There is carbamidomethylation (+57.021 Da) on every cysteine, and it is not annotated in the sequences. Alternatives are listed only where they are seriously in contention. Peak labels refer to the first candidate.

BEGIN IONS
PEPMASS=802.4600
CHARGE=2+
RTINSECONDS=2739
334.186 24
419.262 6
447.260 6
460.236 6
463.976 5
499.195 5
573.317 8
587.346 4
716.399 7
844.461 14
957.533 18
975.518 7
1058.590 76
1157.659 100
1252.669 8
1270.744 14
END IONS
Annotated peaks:
1157.66,y10
1058.59,y9
957.53,y8
844.46,y7
1270.74,y11
716.40,y6
447.26,b4
587.35,y5
Best match: YGLIVTLQEALIDR
Estimated confidence: near certain, 99%
Mods: none
Precursor mass error: +4.6 ppm
Bond coverage: 7 of 13
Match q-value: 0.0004
Neutral mass: 1602.905 Da
Order not fixed by the main ion series: Y1-L3, A10-R14

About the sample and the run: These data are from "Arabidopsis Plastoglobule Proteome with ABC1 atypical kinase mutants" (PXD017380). This sample is of Arabidopsis thaliana origin. Conditions of this sample: strain: Col-0; time: 2.5 weeks growth; medium: soil, 16 hour photoperiod. The digest was prepared with trypsin. Instrument used: Q Exactive.